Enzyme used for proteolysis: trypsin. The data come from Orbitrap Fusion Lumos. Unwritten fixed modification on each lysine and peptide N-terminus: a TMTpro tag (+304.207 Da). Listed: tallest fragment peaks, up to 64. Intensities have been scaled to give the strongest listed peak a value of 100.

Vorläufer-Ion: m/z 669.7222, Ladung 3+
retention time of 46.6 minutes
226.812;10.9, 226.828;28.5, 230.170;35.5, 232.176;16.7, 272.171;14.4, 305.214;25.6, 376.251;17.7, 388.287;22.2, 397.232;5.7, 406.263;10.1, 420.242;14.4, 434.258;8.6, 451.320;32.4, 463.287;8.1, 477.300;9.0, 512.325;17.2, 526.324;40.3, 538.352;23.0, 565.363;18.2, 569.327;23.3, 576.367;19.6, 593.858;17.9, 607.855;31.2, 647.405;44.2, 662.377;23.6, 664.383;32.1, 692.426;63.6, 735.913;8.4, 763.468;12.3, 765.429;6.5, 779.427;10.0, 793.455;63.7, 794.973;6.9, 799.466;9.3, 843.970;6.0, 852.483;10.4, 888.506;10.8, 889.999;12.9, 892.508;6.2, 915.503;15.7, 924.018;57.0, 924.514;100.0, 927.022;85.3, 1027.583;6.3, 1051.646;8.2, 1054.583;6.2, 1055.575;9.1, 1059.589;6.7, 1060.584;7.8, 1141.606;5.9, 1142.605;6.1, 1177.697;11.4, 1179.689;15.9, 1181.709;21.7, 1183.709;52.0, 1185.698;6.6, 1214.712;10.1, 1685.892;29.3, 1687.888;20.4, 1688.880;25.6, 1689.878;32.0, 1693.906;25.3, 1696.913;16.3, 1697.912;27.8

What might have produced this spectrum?
- EKGQYPMNK - very high, 99%

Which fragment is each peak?
* 451.32 = y1
* 565.36 = y2
* 793.46 = y4
* 397.23 = y4(2+)
* 1141.61 = y7
* 434.26 = b1
* 1051.65 = b4
* 526.32 = b4(2+)
* 1214.71 = b5
* 607.86 = b5(2+)
* 406.26 = a1
* 305.21 = intact tag
* 1142.61 = y7 13C
Probably mixed in: ASLAPGSK [z=2] - b2 463.29, y2 538.35, b3 576.37, b4 647.41, y4 692.43, y5 763.47, b7 888.51